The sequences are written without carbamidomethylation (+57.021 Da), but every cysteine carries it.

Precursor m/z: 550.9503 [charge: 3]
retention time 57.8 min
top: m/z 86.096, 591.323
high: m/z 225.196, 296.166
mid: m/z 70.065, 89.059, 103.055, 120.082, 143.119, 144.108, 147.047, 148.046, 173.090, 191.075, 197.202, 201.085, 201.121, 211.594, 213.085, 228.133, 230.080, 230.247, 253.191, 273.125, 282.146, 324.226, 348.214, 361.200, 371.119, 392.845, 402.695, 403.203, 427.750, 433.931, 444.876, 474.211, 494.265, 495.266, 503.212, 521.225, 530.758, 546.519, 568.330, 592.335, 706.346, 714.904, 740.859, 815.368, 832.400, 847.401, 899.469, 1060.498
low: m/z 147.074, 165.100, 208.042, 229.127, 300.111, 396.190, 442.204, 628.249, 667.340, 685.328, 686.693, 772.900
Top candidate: GIDRNEFIDPGYVR (0.90)
Theoretical neutral mass: 1649.8162 Da
Error: +7.8 ppm
Share of listed intensity explained: 36%
Neutral mass: 1649.829 Da
Stretches of unproven order: G1-I2, D3-E6, G11-R14
Ion assignments:
- y4, 494.265
- y5, 591.323
- y5^2+, 296.166
- y6, 706.346
- y12^2+, 740.859
- b6, 685.328
- b7, 832.400
- b9, 1060.498
- b9^2+, 530.758
- b7-NH3, 815.368
- a2, 143.119
- imm. P, 70.065
- imm. L/I, 86.096
- imm. F, 120.082

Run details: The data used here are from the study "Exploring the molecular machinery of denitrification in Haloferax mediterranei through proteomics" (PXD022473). This sample is of Haloferax mediterranei ATCC 33500 origin. The digest was prepared with trypsin. The method of fragmentation was CID.